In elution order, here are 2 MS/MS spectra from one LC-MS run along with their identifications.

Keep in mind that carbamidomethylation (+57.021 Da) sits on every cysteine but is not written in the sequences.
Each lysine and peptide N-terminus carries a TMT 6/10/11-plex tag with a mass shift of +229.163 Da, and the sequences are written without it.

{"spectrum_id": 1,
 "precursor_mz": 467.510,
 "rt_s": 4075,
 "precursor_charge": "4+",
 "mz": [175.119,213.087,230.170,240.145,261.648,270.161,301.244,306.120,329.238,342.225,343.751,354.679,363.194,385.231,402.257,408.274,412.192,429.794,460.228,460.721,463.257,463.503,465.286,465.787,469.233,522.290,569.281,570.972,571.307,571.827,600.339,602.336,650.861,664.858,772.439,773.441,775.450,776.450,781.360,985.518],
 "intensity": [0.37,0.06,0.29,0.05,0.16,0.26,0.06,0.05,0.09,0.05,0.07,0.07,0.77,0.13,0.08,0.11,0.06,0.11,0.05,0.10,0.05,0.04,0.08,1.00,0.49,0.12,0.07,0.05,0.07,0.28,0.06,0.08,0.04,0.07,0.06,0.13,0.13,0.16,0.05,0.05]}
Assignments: 175.119 -> y1 | 213.087 -> internal-DP | 230.170 -> intact tag | 261.648 -> y4-NH3^2 | 270.161 -> y4^2 | 301.244 -> a1 | 329.238 -> b1 | 343.751 -> b2^2 | 354.679 -> y6-NH3^2 | 363.194 -> y6^2 | 385.231 -> y3-NH3 | 402.257 -> y3 | 408.274 -> b3^2 | 412.192 -> y7-NH3^2 | 460.228 -> y8-H2O^2 | 460.721 -> y8-NH3^2 | 463.257 -> precursor-NH3^4 | 465.787 -> b4^2 | 469.233 -> y8^2 | 522.290 -> y4-NH3 | 571.827 -> b6^2 | 600.339 -> b7^2 | 602.336 -> internal-KED | 664.858 -> b8^2
Suggested sequence: VKEDPDGEHARR, probability 0.99

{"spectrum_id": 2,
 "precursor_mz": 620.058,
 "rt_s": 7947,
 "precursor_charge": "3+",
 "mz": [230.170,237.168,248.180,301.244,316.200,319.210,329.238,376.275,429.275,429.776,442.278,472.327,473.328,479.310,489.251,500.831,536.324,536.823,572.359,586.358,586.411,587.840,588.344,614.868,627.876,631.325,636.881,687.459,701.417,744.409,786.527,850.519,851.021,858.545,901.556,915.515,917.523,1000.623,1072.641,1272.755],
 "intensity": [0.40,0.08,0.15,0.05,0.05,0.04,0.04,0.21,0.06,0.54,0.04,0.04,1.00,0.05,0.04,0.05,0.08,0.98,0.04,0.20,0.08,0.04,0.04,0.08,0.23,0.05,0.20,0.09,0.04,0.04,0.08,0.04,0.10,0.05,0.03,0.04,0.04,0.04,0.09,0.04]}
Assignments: 230.170 -> intact tag | 237.168 -> y2^2 | 301.244 -> a1 | 329.238 -> b1 | 376.275 -> y1 | 429.776 -> b4^2 | 442.278 -> y6-H2O^2 | 473.328 -> y2 | 479.310 -> b5^2 | 536.823 -> b6^2 | 586.358 -> b7^2 | 586.411 -> y3 | 627.876 -> b8-H2O^2 | 636.881 -> b8^2 | 687.459 -> y4 | 786.527 -> y5 | 858.545 -> b4 | 901.556 -> y6 | 1000.623 -> y7 | 1072.641 -> b6 | 1272.755 -> b8
Suggested sequence: VKGDVDVTLPK, probability 0.99

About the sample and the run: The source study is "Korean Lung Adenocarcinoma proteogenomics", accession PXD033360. The sample under study is from Homo sapiens. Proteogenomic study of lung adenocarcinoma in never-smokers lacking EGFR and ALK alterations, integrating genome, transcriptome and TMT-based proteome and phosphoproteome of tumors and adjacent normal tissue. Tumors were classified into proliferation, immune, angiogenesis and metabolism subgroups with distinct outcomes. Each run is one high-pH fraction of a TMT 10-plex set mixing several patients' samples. Conditions of this sample: material: lung tissue; clinical group: never-smoker lung adenocarcinoma without EGFR or ALK alteration; extract: tryptic peptides, high-pH reversed-phase fraction, global proteome; fraction: 10. For digestion, trypsin was used. Instrument: Q Exactive (fragmentation by HCD).